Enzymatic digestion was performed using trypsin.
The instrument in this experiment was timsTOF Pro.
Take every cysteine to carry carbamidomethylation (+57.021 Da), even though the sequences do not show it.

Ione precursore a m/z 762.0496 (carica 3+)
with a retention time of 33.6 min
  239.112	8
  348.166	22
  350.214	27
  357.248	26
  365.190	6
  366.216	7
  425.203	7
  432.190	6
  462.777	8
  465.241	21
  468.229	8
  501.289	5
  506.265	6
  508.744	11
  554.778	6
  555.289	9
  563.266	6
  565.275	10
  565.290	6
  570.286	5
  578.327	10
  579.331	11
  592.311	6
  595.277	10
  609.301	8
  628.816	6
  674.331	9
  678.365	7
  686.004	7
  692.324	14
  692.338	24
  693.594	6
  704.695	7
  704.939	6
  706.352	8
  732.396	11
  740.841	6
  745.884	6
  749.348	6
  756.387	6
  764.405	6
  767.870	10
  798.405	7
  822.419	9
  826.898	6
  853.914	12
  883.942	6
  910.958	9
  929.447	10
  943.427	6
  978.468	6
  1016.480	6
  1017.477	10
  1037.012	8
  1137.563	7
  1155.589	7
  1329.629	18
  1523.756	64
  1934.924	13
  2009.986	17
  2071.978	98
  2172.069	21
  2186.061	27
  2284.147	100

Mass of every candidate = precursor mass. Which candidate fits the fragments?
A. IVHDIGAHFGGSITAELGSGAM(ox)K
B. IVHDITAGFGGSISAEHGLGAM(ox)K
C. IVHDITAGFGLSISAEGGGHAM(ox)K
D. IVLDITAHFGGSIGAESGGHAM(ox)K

Choice B, IVHDITAGFGGSISAEHGLGAM(ox)K.

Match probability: 99%
Annotation: 350.214: b3, 365.190: y3, 465.241: b4, 506.265: b10++, 508.744: y10++, 565.290: y11++, 578.327: b5, 592.311: y6, 732.396: b7-H2O, 756.387: parent-NH3+++, 767.870: y16++, 853.914: y18++, 929.447: y9, 1016.480: y10, 1137.563: b12-H2O, 1155.589: b12, 1934.924: y20, 2071.978: y21, 2284.147: parent